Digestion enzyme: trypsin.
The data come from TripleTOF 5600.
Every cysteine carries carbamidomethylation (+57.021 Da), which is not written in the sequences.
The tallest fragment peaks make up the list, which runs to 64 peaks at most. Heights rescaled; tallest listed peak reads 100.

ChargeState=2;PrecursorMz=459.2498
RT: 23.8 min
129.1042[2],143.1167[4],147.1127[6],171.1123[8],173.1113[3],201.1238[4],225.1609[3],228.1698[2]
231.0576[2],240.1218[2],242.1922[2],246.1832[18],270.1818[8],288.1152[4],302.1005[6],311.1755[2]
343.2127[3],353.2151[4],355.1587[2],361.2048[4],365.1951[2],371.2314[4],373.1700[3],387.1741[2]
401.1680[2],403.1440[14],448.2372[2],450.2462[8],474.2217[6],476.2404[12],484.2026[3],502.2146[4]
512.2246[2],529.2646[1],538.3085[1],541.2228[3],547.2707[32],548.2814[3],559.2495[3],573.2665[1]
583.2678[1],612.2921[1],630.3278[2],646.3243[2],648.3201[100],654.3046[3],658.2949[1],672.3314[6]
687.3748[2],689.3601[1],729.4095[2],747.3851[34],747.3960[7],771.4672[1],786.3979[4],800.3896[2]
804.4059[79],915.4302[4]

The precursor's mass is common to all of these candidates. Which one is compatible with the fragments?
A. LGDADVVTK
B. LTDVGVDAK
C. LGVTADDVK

It's C: LGVTADDVK. Compare the matched b and y ions: 4 for A, 2 for B and 12 for C.

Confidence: very strong, 99%
Assigned peaks: y1 147.1127, y2 246.1832, y3 361.2048, y4 476.2404, y5 547.2707, y6 648.3201, y7 747.3851, y8 804.4059, b2 171.1123, b3 270.1818, b4 371.2314, b7 672.3314, y2-H2O 228.1698, y5-H2O 529.2646, y7-H2O++ 365.1951, y8-H2O 786.3979, b4-H2O 353.2151, b7-H2O 654.3046, a2 143.1167, p-H2O++ 450.2462, int VT 201.1238, int ADD 302.1005, int ADDV 401.1680, int TADD 403.1440